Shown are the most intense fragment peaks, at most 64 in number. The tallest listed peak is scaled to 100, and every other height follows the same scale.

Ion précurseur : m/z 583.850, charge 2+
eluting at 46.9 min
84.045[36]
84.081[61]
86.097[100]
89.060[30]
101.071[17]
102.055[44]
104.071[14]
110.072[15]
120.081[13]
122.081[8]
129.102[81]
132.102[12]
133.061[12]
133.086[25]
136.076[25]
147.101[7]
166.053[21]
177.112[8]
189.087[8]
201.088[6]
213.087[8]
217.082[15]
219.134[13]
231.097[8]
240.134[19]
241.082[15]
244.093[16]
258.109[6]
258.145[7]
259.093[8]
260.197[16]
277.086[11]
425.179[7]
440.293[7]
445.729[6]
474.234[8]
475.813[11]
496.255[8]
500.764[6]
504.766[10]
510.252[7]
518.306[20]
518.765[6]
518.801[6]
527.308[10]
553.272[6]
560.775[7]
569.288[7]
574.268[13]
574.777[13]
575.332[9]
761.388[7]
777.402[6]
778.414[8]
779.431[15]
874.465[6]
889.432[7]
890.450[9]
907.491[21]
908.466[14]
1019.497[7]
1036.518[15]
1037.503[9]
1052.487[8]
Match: SEAHKLLQKL
Chance of being right: 0.99
Also possible: none
Modified residues: none
Monoisotopic mass: 1165.6819 Da
Bond coverage: 6 of 9
Source protein: Anaphase-promoting complex subunit 5 (ANAPC5, Q9UJX4)
Organism: Homo sapiens
Matched peaks: 84.045 Imm-E-H2O, 84.081 Imm-K-NH3, 86.097 Imm-L/I, 101.071 Imm-Q, 102.055 Imm-E, 110.072 Imm-H, 132.102 y1, 189.087 a2, 217.082 b2, 260.197 y2, 425.179 b4, 440.293 y7 2+, 475.813 y8 2+, 518.306 b9 2+, 553.272 b5, 575.332 parent-NH3 2+, 907.491 b8

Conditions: Organism(s): Homo sapiens. Conditions of this sample: strain: HMy2.C1R transfected with HLA-B*40:02; material: B lymphoblastoid cells; extract: HLA class I-bound peptides (W6/32 immunoaffinity, acid elution). Protease digestion: not performed. Recorded with HCD fragmentation (instrument: Q Exactive).